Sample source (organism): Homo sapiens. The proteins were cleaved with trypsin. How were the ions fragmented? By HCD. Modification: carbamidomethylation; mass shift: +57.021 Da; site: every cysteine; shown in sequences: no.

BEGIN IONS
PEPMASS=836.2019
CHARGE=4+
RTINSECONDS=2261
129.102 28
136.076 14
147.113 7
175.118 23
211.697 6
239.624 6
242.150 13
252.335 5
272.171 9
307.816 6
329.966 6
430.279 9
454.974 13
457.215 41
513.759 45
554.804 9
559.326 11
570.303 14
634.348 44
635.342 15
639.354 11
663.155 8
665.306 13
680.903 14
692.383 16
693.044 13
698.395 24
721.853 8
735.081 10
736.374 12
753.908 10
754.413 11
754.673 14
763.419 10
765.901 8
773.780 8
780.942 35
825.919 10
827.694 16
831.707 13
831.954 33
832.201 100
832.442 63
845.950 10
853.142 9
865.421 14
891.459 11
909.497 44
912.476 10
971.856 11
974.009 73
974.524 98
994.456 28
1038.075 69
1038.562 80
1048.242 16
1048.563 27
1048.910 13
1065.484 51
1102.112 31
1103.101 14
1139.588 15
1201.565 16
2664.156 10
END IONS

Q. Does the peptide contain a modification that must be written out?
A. Negative.

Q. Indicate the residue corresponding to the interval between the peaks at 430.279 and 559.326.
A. The step is 129.047; glutamate (E) has residue mass 129.043 and matches it.

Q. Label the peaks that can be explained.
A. 136.076 imm. Y, 175.118 y1, 242.150 int QL, 430.279 y4, 457.215 b7²⁺, 513.759 b8²⁺, 559.326 y5, 570.303 b9²⁺, 634.348 b10²⁺, 680.903 y11²⁺, 692.383 y17³⁺, 698.395 b11²⁺, 735.081 y18³⁺, 753.908 b12-H2O²⁺, 754.413 b12-NH3²⁺, 780.942 y13²⁺, 831.707 p-H2O⁴⁺, 831.954 p-NH3⁴⁺, 832.201 p-NH3⁴⁺ isotope, 853.142 y21³⁺, 891.459 b14²⁺, 909.497 y15²⁺, 974.009 y16²⁺, 1038.075 y17²⁺, 1048.242 y25³⁺, 1102.112 y18²⁺, 1139.588 b9

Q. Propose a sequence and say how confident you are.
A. AQEYRHQLLKKEQEAEQYRLKLEAIAR (confidence 0.99)

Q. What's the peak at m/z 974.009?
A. The peak at m/z 974.009 is assigned to y16²⁺, which represents the last 16 residues (EQEAEQYRLKLEAIAR), charge 2+.

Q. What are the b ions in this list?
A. b7, b8, b9, b10, b11 and b14.